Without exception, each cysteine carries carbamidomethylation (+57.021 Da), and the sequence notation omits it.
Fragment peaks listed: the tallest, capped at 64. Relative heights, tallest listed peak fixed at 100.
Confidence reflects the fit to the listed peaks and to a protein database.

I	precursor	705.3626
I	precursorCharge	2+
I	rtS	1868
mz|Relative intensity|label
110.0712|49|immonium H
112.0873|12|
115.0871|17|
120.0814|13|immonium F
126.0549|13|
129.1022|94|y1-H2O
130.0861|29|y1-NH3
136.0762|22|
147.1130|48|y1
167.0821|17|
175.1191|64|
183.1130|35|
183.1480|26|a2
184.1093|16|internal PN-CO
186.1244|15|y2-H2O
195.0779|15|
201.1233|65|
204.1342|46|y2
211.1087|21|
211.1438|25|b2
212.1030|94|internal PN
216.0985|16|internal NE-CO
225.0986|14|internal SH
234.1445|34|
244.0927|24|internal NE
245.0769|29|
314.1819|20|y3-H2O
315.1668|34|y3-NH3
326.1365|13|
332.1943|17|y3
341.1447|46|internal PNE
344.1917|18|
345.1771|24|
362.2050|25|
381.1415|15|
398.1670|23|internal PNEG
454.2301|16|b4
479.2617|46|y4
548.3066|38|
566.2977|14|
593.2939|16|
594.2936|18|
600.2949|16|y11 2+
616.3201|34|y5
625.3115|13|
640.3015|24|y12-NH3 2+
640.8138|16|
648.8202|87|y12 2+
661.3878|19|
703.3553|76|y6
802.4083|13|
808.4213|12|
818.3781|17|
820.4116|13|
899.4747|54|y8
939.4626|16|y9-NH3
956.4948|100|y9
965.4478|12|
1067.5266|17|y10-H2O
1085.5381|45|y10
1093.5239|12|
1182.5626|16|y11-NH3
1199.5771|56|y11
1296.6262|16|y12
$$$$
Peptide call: IPNEGPVSHFQGK
Assignment confidence: 99%
Mods: none
Monoisotopic mass: 1408.7099 Da
Mass error: +0.5 ppm
Share of listed intensity explained: 66%
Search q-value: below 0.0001
Source protein: Neural cell adhesion molecule L1-like protein (CHL1, G1SLX1)
Position in protein: 94-106
Order not shown by the fragments: P6-V7
Further peaks fit a co-eluting peptide: EVDEQM[Oxidation]LSVQSK/2 at m/z 704.84, with 234.1445 = y2; 362.2050 = y3; 548.3066 = y5; 661.3878 = y6; 808.4213 = y7

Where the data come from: The sample is from Oryctolagus cuniculus. Sample conditions: material: brain-derived extracellular vesicles. Digestion of the proteins employed trypsin. The experiment used Orbitrap Exploris 240 as its mass spectrometer.